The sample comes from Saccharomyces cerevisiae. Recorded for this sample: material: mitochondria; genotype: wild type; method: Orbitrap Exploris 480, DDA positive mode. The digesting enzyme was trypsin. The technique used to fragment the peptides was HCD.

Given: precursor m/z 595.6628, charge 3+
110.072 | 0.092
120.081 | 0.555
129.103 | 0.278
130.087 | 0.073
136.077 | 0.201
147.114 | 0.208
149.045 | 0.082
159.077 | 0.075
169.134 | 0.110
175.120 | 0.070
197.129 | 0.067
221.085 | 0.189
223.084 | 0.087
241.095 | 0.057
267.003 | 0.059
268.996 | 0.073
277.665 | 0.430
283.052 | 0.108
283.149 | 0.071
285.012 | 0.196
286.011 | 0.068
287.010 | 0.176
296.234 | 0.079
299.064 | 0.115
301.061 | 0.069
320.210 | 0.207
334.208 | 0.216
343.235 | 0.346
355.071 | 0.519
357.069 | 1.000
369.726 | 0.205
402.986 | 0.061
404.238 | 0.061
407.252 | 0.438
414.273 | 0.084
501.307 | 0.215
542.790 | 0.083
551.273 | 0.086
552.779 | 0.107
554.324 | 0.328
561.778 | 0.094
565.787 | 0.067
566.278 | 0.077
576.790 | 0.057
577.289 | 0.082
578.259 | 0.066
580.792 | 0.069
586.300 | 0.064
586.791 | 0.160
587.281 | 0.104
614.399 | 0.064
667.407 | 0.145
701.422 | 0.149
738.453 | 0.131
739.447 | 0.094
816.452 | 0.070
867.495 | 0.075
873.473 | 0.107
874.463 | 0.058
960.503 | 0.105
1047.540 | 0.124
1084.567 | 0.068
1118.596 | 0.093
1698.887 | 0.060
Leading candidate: RLHFLASSGDSISAPVK
Probability correct: 99%
Theoretical neutral mass: 1783.9581 Da
Mass error: +4.8 ppm
Explained intensity: 52%
Bonds covered: 13 of 16
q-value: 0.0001
Protein match: Mitochondrial inner membrane i-AAA protease supercomplex subunit MGR1 (MGR1, P25573)
Observed mass: 1783.967 Da
Ion assignments: 110.072 immonium H | 120.081 immonium F | 129.103 y1-H2O | 130.087 y1-NH3 | 147.114 y1 | 159.077 int AS | 169.134 int PV-CO | 197.129 int PV | 277.665 b4++ | 334.208 b5++ | 343.235 y3 | 369.726 b6++ | 404.238 b7-H2O++ | 407.252 b3 | 414.273 y4 | 501.307 y5 | 542.790 b10++ | 551.273 y12-NH3++ | 554.324 b4 | 577.289 b11-H2O++ | 586.300 b11++ | 614.399 y6 | 667.407 b5 | 701.422 y7 | 738.453 b6 | 816.452 y8 | 873.473 y9 | 960.503 y10 | 1047.540 y11 | 1084.567 b10